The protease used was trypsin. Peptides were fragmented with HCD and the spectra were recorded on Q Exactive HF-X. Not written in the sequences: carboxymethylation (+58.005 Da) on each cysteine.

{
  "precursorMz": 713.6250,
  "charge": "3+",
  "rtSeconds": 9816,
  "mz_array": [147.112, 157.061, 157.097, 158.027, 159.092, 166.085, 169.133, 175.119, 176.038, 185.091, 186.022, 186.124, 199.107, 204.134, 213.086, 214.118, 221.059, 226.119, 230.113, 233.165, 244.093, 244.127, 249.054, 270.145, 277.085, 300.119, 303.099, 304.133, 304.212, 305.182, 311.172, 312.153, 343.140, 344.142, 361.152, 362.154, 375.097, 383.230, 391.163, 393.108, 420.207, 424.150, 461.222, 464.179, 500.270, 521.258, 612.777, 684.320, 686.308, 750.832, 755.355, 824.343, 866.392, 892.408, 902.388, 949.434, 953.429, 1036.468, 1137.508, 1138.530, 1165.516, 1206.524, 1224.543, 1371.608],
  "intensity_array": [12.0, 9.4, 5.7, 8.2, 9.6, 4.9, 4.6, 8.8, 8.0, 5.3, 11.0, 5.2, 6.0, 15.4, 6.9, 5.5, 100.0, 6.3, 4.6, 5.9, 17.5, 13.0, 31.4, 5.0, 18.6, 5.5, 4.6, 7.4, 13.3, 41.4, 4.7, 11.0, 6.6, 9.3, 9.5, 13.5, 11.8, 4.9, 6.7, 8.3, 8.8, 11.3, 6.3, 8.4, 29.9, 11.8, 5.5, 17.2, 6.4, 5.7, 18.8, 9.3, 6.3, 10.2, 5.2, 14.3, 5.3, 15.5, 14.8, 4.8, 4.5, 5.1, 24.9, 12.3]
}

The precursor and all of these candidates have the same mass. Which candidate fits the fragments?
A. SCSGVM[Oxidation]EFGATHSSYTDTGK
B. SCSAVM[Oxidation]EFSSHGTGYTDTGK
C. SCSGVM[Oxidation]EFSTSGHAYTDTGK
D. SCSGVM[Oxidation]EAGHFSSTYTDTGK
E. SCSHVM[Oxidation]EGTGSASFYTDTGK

Choice C, SCSGVM[Oxidation]EFSTSGHAYTDTGK.

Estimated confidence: confident
Peak labels:
ion	m/z
a2	221.059
y3	305.182
b2	249.054
y12	1224.543
y7	755.355
internal-M[Oxidation]E	277.085
y6	684.320
y10	1036.468
y2	204.134
y11	1137.508
y9	949.434
internal-SGV	244.127
y13	1371.608
y1	147.112
y5	521.258
b4-H2O	375.097
internal-M[Oxidation]EF	424.150
y8	892.408
y15++	824.343
y4	420.207
b4	393.108
internal-GVM[Oxidation]	304.133
internal-SGVM[Oxidation]	391.163
y13++	686.308
internal-SGV-H2O	226.119
y14++	750.832
internal-GV	157.097
y12++	612.777
y2-H2O	186.124
y17++	902.388
y12-H2O	1206.524